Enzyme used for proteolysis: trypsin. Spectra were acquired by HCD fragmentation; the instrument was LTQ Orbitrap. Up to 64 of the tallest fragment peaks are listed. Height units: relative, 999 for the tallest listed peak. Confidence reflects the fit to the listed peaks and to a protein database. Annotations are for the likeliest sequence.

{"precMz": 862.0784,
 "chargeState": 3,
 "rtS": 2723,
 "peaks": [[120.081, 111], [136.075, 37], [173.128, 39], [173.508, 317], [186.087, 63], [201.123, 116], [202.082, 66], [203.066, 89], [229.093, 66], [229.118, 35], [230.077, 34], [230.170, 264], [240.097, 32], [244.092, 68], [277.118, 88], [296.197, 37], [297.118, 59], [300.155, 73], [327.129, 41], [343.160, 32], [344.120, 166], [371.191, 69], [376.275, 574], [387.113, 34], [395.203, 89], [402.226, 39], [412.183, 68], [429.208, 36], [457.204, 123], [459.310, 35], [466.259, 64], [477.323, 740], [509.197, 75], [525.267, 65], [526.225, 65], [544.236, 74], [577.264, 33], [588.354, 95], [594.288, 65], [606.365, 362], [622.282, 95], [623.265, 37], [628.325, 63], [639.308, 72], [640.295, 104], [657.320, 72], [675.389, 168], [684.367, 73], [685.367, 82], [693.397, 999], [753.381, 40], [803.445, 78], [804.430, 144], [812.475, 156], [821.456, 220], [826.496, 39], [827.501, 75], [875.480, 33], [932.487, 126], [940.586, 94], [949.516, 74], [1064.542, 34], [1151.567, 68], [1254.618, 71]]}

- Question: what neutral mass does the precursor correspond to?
  2583.213 Da, obtained as 3 × (m/z − 1.00728).

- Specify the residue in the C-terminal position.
  That is lysine (K).

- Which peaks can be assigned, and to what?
    120.081 F immonium
  173.128 a2
  186.087 int(AN)
  201.123 b2
  202.082 int(NS)
  203.066 int(SD)
  229.093 int(NN)
  229.118 int(DI)
  230.077 int(ND)
  230.170 cleaved tag
  244.092 int(DQ)
  277.118 int(FE)
  296.197 b3-H2O
  343.160 int(NDI)
  344.120 int(NND)
  376.275 y1
  402.226 y5-H2O++
  429.208 int(SLNN)
  457.204 int(LNND)
  459.310 y2-H2O
  466.259 y6-H2O++
  477.323 y2
  525.267 b5-NH3
  588.354 y3-H2O
  606.365 y3
  639.308 b6-H2O
  640.295 b6-NH3
  657.320 b6
  675.389 y4-H2O
  693.397 y4
  753.381 b7-NH3
  803.445 y5-H2O
  804.430 y5-NH3
  821.456 y5
  932.487 y6-NH3
  949.516 y6
  1064.542 y7
  1151.567 y8

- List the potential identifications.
  LSLNNDIFEANSDSDQQSETK(tmt), 99%

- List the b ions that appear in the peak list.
  b2 and b6.

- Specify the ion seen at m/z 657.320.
  The peak at m/z 657.320 is assigned to b6, which represents the first 6 residues (LSLNND), charge 1+.

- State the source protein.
  M-phase phosphoprotein 8 (MPHOSPH8, Q99549), residues 125 to 145.

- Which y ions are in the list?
  y1, y2, y3, y4, y5, y6, y7 and y8.